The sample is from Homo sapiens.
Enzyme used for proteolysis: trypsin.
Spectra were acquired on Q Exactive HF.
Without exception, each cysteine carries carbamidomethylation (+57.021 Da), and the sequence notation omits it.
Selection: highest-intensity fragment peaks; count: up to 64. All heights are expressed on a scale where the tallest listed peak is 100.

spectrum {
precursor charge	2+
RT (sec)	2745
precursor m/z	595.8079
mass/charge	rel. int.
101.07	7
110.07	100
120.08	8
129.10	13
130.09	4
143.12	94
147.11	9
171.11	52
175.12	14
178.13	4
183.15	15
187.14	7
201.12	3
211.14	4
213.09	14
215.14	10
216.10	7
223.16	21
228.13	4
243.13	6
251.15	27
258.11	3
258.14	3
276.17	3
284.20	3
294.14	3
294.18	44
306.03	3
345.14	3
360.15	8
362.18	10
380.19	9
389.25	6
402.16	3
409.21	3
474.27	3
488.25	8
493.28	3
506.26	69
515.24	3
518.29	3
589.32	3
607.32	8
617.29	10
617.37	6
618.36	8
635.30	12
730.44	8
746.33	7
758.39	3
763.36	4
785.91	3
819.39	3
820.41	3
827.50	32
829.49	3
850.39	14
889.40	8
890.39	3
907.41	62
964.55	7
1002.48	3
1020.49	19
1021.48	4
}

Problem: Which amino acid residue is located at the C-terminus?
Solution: The residue is lysine (K).

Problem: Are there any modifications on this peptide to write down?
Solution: No modification to report.

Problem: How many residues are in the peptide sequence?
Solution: Residues: 11.

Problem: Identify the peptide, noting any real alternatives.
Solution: GILGSQEPDFK - 99%

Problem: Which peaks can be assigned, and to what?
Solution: {"143.12": "a2", "506.26": "y4", "907.41": "y8", "171.11": "b2", "294.18": "y2", "1020.49": "y9", "213.09": "internal PD", "850.39": "y7", "129.10": "y1-H2O", "635.30": "y5", "147.11": "y1", "488.25": "y4-H2O", "889.40": "y8-H2O", "360.15": "internal PDF", "120.08": "F immonium", "746.33": "y6-NH3", "101.07": "Q immonium", "216.10": "internal SQ", "130.09": "y1-NH3", "763.36": "y6", "402.16": "internal GSQE", "258.14": "internal LGS", "284.20": "b3", "409.21": "y3", "1002.48": "y9-H2O", "258.11": "internal QE", "345.14": "internal SQE", "890.39": "y8-NH3"}
Another precursor seems to contribute: HLEINPDHPIVETLR (3+, m/z 594.99): y1 175.12, b2 251.15, b3 380.19, y3 389.25, b4 493.28, y4 518.29, b5 607.32, y6 730.44, b7 819.39, y7 827.50